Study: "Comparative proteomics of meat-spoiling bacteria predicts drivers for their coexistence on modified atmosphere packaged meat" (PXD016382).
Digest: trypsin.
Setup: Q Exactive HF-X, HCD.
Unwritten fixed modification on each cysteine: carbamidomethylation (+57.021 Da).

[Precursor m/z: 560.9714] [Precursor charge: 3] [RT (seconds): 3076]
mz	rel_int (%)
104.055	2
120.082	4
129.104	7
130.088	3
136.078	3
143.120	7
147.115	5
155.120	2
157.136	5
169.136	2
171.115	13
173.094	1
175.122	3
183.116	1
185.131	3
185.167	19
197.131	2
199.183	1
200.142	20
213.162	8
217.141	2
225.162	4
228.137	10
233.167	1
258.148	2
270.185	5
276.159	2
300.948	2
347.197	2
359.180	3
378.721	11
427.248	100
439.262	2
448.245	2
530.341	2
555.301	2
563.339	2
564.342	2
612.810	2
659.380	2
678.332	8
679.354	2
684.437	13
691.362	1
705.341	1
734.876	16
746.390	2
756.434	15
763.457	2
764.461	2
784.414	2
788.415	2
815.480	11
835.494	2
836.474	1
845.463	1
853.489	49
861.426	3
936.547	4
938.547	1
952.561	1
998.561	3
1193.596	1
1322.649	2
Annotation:
147.115,y1 +K
276.159,y2 +E
347.197,y3 +A
448.245,y4 +T
555.301,y9++
612.810,y10++ +D
678.332,y11++ +M
734.876,y12++ +I
784.414,y13++ +V
213.162,b2 +LV
129.104,y1-H2O
130.088,y1-NH3
258.148,y2-H2O
185.167,a2
104.055,immonium M
120.082,immonium F
Leading candidate: LVIMDRPNFFTAEK
ID confidence: confident
Mods: none
Theoretical neutral mass: 1679.8705 Da
Precursor error: +13.0 ppm
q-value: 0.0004
Protein match: DNA polymerase III subunit delta (holA, A0AAW9JTY9)
Location: 78-91
Protein's organism: Carnobacterium maltaromaticum
Measured neutral mass: 1679.892 Da
Probably mixed in: GLVPPEELIR (2+, m/z 561.84): b2 171.115, y1 175.122, b3 270.185, y5 659.380, y6 756.434, y7 853.489, y8 952.561